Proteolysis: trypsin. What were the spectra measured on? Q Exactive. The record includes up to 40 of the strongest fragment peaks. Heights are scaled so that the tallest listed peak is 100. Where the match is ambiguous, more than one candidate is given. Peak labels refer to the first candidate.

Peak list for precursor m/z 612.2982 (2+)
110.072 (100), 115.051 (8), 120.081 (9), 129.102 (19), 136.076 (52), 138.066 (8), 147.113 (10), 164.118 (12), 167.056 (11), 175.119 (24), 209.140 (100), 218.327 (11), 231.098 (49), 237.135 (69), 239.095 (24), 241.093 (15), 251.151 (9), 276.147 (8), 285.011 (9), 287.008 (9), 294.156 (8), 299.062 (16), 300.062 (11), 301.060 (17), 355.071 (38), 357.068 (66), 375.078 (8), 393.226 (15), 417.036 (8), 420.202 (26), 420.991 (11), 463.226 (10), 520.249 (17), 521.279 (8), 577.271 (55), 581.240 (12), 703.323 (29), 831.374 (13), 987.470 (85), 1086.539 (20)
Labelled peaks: 175.119 is y1 +R | 420.202 is y3 +AC[+71.0371] | 703.323 is y6 +PAD | 831.374 is y7 +Q | 987.470 is y9 +GV | 1086.539 is y10 +V | 237.135 is b2 +HV | 294.156 is b3 +G | 393.226 is b4 +V | 521.279 is b5 +Q | 276.147 is b3-H2O | 209.140 is a2 | 110.072 is imm H
Putative peptide: HVGVQPADAC[+71.0371]R - 90%
Modified residues: propionamide on C10; Elemental formula: C50H82N18O16S; Calculated monoisotopic mass: 1222.5877 Da; Bond coverage: 7 of 10; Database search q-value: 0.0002; Measured neutral mass: 1222.582 Da; Residues the ladder does not order: P6-D8, A9-C10